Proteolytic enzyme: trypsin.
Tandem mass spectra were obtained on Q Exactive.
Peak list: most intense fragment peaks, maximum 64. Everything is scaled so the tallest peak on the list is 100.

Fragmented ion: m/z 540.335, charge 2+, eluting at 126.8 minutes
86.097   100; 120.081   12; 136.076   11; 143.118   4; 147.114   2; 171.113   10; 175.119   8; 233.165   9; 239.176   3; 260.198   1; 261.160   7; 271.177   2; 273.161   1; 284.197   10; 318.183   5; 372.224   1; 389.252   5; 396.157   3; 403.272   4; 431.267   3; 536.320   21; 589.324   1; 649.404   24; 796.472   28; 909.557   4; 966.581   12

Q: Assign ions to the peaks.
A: {"175.119": "y1 +R", "389.252": "y3 +TL", "536.320": "y4 +F", "649.404": "y5 +L", "796.472": "y6 +F", "909.557": "y7 +L", "966.581": "y8 +G", "171.113": "b2 +LG", "284.197": "b3 +L", "431.267": "b4 +F", "271.177": "y2-17", "372.224": "y3-17", "143.118": "a2", "403.272": "a4", "233.165": "internal LF-28", "261.160": "internal LF", "318.183": "internal GLF", "86.097": "immonium L/I", "120.081": "immonium F"}

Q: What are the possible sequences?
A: LGLFLFTLR
Confidence: very strong, 99%
Next best: nothing close

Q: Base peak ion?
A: m/z 86.097 represents immonium L/I, namely the immonium ion of leucine or isoleucine.

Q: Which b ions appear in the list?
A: b2, b3 and b4.

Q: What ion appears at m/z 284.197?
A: What appears at m/z 284.197 is b3, namely the first 3 residues (LGL), charge 1+.

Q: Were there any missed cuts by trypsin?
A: None present.